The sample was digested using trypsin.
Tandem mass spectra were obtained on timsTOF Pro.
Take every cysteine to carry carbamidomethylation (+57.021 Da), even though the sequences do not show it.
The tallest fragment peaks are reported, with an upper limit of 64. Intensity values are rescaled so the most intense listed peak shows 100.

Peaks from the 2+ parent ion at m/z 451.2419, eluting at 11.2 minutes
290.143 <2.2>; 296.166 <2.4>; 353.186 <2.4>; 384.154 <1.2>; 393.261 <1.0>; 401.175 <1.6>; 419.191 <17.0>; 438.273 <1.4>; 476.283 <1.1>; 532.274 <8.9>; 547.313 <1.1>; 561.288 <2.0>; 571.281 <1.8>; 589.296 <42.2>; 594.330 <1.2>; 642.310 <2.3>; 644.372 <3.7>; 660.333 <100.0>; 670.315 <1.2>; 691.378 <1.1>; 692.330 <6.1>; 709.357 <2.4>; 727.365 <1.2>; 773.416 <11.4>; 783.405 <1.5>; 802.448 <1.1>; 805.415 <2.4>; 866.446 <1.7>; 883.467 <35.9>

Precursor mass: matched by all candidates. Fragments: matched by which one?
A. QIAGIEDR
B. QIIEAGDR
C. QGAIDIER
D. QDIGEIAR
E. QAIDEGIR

QIAGIEDR, labeled A. b and y ions matched to peaks: 7 for A, 4 for B, 3 for C, 2 for D and 3 for E.

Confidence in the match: 0.99
Fragment assignments:
660.333,y6
589.296,y5
419.191,y3
773.416,y7
532.274,y4
709.357,b7-H2O
353.186,b4-NH3
290.143,y2
571.281,y5-H2O
401.175,y3-H2O
727.365,b7
594.330,b6-H2O